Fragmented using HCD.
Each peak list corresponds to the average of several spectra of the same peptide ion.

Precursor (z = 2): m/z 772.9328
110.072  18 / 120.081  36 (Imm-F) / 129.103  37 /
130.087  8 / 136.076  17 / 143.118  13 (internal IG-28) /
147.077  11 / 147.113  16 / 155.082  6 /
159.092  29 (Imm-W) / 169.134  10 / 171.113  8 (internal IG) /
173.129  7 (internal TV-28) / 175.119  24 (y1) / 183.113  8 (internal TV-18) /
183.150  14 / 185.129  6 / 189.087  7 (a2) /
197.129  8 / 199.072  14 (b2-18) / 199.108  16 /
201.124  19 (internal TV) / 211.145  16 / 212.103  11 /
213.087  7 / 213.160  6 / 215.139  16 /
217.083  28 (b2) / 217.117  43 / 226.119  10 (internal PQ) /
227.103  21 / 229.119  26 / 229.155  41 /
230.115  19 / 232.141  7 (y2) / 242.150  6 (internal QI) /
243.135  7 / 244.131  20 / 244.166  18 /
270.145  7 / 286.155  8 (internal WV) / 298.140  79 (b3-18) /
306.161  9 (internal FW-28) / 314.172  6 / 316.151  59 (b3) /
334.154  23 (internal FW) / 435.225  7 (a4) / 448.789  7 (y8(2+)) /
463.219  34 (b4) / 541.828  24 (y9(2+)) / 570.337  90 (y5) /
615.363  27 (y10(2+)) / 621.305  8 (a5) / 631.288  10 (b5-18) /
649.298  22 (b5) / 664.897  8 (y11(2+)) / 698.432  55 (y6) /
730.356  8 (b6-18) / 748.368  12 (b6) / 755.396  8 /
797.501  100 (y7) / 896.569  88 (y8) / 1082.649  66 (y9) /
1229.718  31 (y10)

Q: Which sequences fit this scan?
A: DTVFWVVKPQIGR (prob. 0.99)

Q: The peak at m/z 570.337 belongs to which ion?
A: The signal at m/z 570.337 is annotated y5: the last 5 residues (PQIGR), charge 1+.